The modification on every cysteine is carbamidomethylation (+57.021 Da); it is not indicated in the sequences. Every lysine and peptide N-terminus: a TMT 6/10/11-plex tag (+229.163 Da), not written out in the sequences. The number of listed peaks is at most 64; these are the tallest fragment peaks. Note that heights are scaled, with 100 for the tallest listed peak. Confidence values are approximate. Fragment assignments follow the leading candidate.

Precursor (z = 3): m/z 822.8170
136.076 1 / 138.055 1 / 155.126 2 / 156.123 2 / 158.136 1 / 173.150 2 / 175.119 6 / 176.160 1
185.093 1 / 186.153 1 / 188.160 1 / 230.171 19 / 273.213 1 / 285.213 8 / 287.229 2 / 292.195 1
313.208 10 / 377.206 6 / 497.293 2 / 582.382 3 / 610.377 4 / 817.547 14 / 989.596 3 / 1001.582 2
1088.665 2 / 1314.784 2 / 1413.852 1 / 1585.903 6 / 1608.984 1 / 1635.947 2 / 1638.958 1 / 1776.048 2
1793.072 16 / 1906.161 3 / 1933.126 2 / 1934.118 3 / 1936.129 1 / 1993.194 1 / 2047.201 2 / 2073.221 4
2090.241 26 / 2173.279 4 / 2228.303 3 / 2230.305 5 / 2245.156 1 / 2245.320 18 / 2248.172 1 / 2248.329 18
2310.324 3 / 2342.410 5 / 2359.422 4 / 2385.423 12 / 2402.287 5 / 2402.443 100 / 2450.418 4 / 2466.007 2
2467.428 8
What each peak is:
| m/z | ion |
|---|---|
| 175.119 | y1 +R |
| 817.547 | y5 |
| 989.596 | y7 +GD |
| 1088.665 | y8 +V |
| 1608.984 | y10 +YK |
| 1793.072 | y12 +PS |
| 1906.161 | y13 +L |
| 1993.194 | y14 +S |
| 2090.241 | y15 +P |
| 377.206 | b1 +M(ox) |
| 1776.048 | y12-17 |
| 2073.221 | y15-17 |
| 497.293 | b3-64 |
| 610.377 | b4-64 |
| 1314.784 | b8-64 |
| 1413.852 | b9-64 |
| 1585.903 | b11-64 |
| 2173.279 | b14-18 |
| 136.076 | Y immonium |
| 230.171 | intact tag |
Sequence: M(ox)PSLPSYKVGDKIATR
ID confidence: 0.99
Other possibilities: none in contention
Molecular formula: C102[13C]12H191N24[15N]3O30S | Precursor error: +0.3 ppm | Intensity explained: 34% | Cleavages seen: 9 of 15 | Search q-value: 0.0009 | Source protein: Transketolase (TKT, P29401)

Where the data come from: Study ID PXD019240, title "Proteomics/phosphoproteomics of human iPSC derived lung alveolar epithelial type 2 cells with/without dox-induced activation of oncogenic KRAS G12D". In terms of species, the sample is from Homo sapiens. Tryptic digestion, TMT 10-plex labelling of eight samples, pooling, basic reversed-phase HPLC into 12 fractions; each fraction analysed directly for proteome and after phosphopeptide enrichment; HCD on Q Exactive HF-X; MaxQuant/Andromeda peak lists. Experimental condition: strain: iPSC line with NKX2-1 GFP and SFTPC tdTomato reporters; material: iPSC-derived alveolar epithelial type 2 cells; genotype: doxycycline-inducible KRAS G12D in AAVS1; extract: whole proteome; tmt mix: doxycycline vs vehicle. enzyme=trypsin. Measured on Q Exactive HF-X. These are deconvoluted peaks, so an ion of higher charge, the precursor included, can appear at its 1+ m/z.